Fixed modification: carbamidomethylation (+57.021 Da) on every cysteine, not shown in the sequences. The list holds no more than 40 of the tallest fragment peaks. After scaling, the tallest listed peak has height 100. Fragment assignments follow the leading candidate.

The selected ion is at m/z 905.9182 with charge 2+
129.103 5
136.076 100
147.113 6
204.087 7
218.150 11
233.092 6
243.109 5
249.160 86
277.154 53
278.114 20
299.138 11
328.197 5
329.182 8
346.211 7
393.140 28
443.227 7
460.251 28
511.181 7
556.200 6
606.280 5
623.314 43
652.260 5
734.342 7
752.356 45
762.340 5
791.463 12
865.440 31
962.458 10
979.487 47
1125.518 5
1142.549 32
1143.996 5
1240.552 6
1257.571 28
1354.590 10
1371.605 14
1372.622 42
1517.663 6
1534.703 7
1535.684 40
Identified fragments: 147.113: y1; 218.150: y2; 346.211: y3; 460.251: y4; 623.314: y5; 752.356: y6; 865.440: y7; 979.487: y8; 1142.549: y9; 1257.571: y10; 1371.605: y11; 277.154: b2; 129.103: y1-H2O; 328.197: y3-H2O; 329.182: y3-NH3; 443.227: y4-NH3; 606.280: y5-NH3; 734.342: y6-H2O; 962.458: y8-NH3; 1125.518: y9-NH3; 1240.552: y10-NH3; 1354.590: y11-NH3; 1517.663: y12-NH3; 652.260: b5-NH3; 249.160: a2; 243.109: int NQ; 278.114: int YN; 393.140: int YND; 556.200: int YYND; 136.076: imm(Y)
Best match: LYYNDYNLEYNQAK
ID confidence: 0.99
Monoisotopic mass: 1809.8210 Da
Mass error: +0.5 ppm
Matched intensity: 82%
Bond coverage: 12 of 13
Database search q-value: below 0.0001
Protein's organism: Sordaria macrospora
Observed mass: 1809.822 Da
Order taken from the database: L1-Y2

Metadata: Source organism: Sordaria macrospora. Proteogenomics study refining the genome annotation of the model fungus Sordaria macrospora by combining database searches, six-frame translation and de novo peptide sequencing. Wild-type mycelium was grown in different media (BMM, CM, SWG) and for different times (2 to 7 days) to cover developmental and physiological states, including detection of A-to-I RNA editing events. Sample details: strain: R19027 (wild type); genotype: wild type; genome: PRJNA391581; material: mycelium; time: 7 days; medium: BMM liquid medium; method: trypsin digestion, pH 8. Cleavage enzyme: trypsin.